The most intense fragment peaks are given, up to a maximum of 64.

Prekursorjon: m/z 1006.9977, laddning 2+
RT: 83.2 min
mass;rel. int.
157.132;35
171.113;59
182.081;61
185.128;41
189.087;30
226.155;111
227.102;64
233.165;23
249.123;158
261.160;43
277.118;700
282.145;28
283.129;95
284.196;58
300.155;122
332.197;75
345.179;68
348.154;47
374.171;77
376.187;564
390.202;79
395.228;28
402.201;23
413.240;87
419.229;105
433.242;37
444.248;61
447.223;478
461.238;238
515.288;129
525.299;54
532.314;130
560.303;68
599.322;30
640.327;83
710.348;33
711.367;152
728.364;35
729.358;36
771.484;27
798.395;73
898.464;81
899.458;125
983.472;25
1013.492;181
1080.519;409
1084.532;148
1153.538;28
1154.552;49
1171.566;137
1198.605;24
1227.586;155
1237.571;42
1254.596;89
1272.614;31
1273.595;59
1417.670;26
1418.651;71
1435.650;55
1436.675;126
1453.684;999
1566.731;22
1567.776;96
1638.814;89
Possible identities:
* FEVALPEFPKEGIDASTY (99%)
Calculated monoisotopic mass: 2011.9779 Da; Precursor mass error: +1.5 ppm; Matched intensity: 65%; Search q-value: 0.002; From protein: ATP-dependent RNA helicase SUB2 (SMACR_05233, A0A8S8ZT97); Protein positions: 414-431; Precursor neutral mass: 2011.981 Da; Cleavage: one end was not made by the enzyme
Annotated peaks: 157.132 -> int. AL-CO, 171.113 -> int. VA, 182.081 -> y1, 185.128 -> int. AL, 189.087 -> int. ST, 226.155 -> int. PK, 227.102 -> int. PE, 249.123 -> a2, 277.118 -> b2, 282.145 -> int. EVA-H2O, 283.129 -> y2, 284.196 -> int. VAL, 300.155 -> int. EVA, 374.171 -> int. PEF, 376.187 -> b3, 413.240 -> int. EVAL, 419.229 -> a4, 447.223 -> b4, 525.299 -> int. PKEGI, 532.314 -> a5, 560.303 -> b5, 599.322 -> int. PEFPK, 640.327 -> int. PKEGID, 728.364 -> int. PEFPKE, 983.472 -> y9, 1080.519 -> y10, 1227.586 -> y11, 1453.684 -> y13

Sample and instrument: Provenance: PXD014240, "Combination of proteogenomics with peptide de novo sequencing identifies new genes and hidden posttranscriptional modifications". The sample derives from Sordaria macrospora. The protease here was trypsin.